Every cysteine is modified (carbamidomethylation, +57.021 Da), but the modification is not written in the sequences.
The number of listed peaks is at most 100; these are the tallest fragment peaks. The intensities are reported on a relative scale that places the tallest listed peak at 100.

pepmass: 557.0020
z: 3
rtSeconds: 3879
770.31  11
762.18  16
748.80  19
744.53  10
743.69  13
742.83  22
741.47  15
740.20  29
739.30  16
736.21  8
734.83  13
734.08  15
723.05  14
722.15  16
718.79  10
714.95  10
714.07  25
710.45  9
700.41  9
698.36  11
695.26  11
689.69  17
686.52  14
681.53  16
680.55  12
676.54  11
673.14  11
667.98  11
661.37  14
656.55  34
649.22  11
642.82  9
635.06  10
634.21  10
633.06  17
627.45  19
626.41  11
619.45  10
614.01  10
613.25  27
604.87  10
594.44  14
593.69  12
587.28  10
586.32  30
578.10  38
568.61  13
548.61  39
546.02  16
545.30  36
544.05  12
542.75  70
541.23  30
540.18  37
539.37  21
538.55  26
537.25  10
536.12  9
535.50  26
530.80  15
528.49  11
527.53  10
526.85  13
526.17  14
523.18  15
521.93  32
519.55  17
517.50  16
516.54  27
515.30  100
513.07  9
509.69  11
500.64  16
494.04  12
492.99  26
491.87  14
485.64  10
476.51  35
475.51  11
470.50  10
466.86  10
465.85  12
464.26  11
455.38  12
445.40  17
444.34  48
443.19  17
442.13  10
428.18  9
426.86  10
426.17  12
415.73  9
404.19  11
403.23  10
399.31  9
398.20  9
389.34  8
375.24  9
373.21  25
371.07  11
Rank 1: GKIVDLLTDQAAAVVR [very strong]
Molecular formula: C73H129N21O23; Theoretical neutral mass: 1667.9570 Da; Precursor error: +16.2 ppm; Cleavages seen: 5 of 15; Neutral mass: 1667.984 Da; Order not shown by the fragments: G1-V4, D5-Q10, V14-R16
Annotation: 373.21 -> y3, 398.20 -> b4, 444.34 -> y4, 445.40 -> y4 13C, 515.30 -> y5, 542.75 -> b10(2+), 578.10 -> b11(2+), 586.32 -> y6, 587.28 -> y6 13C

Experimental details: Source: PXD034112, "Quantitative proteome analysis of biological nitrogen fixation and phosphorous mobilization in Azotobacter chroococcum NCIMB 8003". Sample conditions: organism: Azotobacter chroococcum; strain: NCIMB 8003; material: cells. The sample was digested using trypsin. Acquisition details: instrument Orbitrap Fusion, fragmentation CID. Fragment masses are of low resolution, good to about 0.5 m/z.